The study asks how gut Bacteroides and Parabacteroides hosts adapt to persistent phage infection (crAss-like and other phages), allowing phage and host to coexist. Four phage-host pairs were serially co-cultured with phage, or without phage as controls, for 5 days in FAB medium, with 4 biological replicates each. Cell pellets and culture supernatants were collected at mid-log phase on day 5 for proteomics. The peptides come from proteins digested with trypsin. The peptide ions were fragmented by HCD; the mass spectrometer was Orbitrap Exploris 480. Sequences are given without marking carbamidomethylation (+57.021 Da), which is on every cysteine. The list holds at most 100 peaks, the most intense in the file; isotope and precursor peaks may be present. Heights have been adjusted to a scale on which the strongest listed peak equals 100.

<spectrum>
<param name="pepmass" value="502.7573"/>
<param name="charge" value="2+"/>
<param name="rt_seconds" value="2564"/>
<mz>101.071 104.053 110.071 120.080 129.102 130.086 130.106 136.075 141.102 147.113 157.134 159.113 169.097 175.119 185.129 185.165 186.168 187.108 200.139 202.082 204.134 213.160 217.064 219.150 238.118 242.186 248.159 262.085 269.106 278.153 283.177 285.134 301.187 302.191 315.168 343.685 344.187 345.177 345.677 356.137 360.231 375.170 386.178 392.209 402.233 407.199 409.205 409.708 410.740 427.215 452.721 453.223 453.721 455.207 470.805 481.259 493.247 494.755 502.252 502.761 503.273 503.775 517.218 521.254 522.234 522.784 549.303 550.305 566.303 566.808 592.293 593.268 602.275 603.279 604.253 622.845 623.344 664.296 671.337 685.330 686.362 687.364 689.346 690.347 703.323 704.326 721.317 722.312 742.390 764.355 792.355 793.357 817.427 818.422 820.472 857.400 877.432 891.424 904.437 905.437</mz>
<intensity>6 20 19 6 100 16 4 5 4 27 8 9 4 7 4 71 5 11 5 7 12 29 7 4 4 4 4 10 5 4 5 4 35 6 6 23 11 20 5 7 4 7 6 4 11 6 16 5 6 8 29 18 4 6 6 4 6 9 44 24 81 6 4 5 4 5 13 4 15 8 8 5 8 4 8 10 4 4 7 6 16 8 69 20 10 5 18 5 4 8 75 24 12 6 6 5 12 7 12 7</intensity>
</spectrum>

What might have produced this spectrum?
{"LVAGAADMEK": 0.98}

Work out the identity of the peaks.
ion	m/z
imm M	104.053
y(1)-H2O	129.102
y(1)-NH3	130.086
y(1)-H2O+i	130.106
y(1)	147.113
a(2)	185.165
a(2)+i	186.168
b(2)	213.160
y(3)	407.199
prec²⁺	502.761
y(6)	664.296
y(7)	721.317
y(8)	792.355
y(8)+i	793.357
y(9)	891.424
Looks chimeric with: VSMHFTPGK/2 at m/z 502.26, with b(2) 187.108, y(2) 204.134, y(3) 301.187, y(4) 402.233, b(4) 455.207, y(5) 549.303, b(5) 602.275, y(6) 686.362, b(6) 703.323, b(8) 857.400, y(8) 904.437